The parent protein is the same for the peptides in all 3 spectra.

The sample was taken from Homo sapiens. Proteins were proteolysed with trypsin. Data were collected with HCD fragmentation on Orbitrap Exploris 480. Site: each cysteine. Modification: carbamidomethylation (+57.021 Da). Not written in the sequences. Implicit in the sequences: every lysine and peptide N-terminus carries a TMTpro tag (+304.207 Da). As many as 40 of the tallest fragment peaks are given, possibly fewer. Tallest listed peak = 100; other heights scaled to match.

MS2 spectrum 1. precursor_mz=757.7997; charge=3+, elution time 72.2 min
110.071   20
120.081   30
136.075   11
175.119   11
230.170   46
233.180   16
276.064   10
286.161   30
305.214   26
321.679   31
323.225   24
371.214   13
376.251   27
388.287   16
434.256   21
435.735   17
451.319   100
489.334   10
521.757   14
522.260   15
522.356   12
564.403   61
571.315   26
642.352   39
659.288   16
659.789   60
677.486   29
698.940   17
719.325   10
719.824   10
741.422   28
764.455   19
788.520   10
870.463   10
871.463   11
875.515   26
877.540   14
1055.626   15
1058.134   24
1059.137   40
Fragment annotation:
tag ion	305.214
b1	376.251
y1	451.319
b2	489.334
y2	522.356
y7++	698.940
y4	764.455
b6	875.515
y5	877.540
Best hit: ALASIDSKLNQAK [99%]

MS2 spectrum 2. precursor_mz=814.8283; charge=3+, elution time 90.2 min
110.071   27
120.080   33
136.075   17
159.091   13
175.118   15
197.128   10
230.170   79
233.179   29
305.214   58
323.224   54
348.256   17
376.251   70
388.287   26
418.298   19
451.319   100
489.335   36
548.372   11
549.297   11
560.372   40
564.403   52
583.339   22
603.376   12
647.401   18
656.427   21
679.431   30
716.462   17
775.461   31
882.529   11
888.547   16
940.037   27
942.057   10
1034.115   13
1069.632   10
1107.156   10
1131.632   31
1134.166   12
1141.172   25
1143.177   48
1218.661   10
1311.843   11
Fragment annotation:
tag ion	305.214
a1	348.256
b1	376.251
y1	451.319
b2	489.335
b3	560.372
y2	564.403
b4	647.401
y6++	656.427
y3	679.431
b5	775.461
b11++	882.529
b6	888.547
b12++	940.037
y11++	942.057
y13++	1034.115
b8	1131.632
b9	1218.661
y6	1311.843
Best hit: ALASQLQDSLKDLK [99%]

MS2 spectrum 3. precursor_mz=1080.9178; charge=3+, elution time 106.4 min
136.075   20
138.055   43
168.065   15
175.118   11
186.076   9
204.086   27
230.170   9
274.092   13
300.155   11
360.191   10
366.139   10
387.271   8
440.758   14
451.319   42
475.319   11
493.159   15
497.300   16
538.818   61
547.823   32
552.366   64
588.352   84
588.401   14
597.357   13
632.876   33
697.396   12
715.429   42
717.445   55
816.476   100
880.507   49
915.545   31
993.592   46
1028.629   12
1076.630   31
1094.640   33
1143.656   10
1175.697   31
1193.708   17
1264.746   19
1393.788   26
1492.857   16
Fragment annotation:
imm. Y	136.075
int(VAE)	300.155
y1	451.319
b2	475.319
int(TM(ox)ED)	493.159
y2	552.366
b3	588.401
y3	715.429
b4	717.445
y4	816.476
b5	880.507
y5	915.545
b6	993.592
y6	1028.629
b7-H2O	1076.630
b7	1094.640
y7	1143.656
b8-H2O	1175.697
b8	1193.708
b9	1264.746
b10	1393.788
b11	1492.857
Best hit: GILEYLTVAEVVETM(ox)EDLVTYTK [99%]

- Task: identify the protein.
  Vinculin (VCL, P18206).

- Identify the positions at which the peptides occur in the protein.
  GILEYLTVAEVVETMEDLVTYTK (140-162), ALASIDSKLNQAK (269-281), ALASQLQDSLKDLK (571-584).

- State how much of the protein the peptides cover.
  The peptides cover 50 of the 1134 residues, i.e. 4%.